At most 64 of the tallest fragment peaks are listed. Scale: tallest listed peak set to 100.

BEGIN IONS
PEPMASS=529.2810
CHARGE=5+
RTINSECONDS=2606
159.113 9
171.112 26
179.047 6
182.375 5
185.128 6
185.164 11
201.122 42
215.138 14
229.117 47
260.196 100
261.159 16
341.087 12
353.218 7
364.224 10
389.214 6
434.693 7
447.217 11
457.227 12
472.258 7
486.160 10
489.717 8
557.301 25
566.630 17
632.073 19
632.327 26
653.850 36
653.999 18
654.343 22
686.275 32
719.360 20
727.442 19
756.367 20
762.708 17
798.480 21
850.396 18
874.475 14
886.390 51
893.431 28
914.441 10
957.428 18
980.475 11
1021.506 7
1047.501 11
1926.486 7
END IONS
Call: VELDVKFDFDKSVVKPNSYGDIK
Estimated probability: 90%
Modifications: none | Chemical formula: C121H188N28O38 | Monoisotopic mass: 2641.3639 Da | Error: +1.8 ppm | Matched intensity: 36% | Bond coverage: 6 of 22 | Measured neutral mass: 2641.369 Da | Residues whose order the peaks leave open: V1-E2, L3-D4, V5-K11, S12-K15, P16-N17, S18-D21, I22-K23
Matched peaks: a2 201.122, b2 229.117, y2 260.196, y8^2 447.217, b4 457.227, y12^2 653.850, b17^3 654.343, y8 893.431

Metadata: The sample was digested using trypsin. Fragmentation: HCD; instrument: Orbitrap Fusion Lumos.